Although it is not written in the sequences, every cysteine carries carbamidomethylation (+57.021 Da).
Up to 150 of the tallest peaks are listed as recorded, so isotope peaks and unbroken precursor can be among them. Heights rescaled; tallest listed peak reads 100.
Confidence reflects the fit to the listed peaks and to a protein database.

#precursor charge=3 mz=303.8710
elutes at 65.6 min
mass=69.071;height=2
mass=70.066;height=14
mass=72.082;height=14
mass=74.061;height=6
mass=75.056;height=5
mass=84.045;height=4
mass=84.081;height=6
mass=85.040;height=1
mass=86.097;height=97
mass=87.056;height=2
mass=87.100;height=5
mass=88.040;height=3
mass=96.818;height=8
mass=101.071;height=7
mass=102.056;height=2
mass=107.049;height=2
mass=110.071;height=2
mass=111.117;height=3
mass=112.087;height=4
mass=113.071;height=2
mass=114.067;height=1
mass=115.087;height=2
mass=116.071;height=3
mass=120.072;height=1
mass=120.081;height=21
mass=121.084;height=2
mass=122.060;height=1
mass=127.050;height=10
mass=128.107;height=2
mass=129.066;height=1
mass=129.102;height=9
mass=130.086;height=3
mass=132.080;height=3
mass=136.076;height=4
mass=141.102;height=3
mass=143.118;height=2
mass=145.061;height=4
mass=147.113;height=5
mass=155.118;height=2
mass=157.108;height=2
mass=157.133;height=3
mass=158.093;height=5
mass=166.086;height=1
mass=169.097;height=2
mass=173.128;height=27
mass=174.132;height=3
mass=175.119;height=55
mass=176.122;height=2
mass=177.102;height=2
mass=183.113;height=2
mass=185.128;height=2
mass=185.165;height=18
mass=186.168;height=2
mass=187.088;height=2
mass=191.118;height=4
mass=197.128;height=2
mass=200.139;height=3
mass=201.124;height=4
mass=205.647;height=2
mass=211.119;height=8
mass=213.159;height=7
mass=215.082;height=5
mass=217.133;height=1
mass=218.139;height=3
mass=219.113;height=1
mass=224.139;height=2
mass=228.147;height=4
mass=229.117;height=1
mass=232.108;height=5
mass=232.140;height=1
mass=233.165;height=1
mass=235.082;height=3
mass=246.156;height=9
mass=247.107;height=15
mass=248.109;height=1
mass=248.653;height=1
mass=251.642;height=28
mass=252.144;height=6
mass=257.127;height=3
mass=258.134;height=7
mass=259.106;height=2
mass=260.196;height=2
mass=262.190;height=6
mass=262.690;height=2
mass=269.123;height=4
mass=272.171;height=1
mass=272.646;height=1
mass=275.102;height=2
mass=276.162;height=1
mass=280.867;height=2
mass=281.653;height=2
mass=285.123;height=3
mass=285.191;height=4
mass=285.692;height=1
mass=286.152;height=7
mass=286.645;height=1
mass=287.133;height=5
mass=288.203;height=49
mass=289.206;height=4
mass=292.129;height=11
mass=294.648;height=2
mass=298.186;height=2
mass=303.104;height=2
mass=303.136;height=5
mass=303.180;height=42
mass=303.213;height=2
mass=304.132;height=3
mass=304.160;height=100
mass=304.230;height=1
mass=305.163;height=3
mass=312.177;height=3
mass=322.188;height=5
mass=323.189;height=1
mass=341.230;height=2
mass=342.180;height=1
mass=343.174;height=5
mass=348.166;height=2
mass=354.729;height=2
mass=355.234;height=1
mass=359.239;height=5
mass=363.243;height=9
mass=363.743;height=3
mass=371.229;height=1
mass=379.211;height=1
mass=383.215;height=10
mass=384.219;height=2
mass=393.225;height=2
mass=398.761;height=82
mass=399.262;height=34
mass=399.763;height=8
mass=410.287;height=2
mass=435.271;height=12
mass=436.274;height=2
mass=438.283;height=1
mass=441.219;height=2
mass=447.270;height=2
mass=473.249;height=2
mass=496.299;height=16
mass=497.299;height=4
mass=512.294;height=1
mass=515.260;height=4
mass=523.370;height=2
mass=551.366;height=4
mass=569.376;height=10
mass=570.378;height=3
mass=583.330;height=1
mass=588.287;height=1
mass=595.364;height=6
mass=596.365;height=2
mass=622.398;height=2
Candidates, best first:
  LARPLIAR, very high, 99%
Share of listed intensity explained: 36%
Backbone bonds with an ion: 7 of 7
Peptide ends: one end was not made by the enzyme
Fragment matches: y1 at 175.119; y2 at 246.156; y3 at 359.239; y5 at 569.376; y5++ at 285.191; y6++ at 363.243; y7++ at 398.761; b2 at 185.128; b3 at 341.230; b4 at 438.283; b5 at 551.366; y1-H2O at 157.108; y1-NH3 at 158.093; y2-H2O at 228.147; y6-NH3++ at 354.729; a2 at 157.133; a4 at 410.287; a5 at 523.370; imm(P) at 70.066; imm(L/I) at 86.097; imm(R-NH3) at 112.087; imm(L/I) 13C at 87.100; y1 13C at 176.122; y5++ 13C at 285.692; y6-NH3++ 13C at 355.234; y6++ 13C at 363.743; y7++ 13C at 399.262; y7++ 13C2 at 399.763; y5 13C at 570.378

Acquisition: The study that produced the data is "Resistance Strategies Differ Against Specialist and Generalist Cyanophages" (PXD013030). Sample conditions: organism: Synechococcus; treatment: uninfected. The protease used was trypsin. Note that the data were acquired on Q Exactive with HCD fragmentation.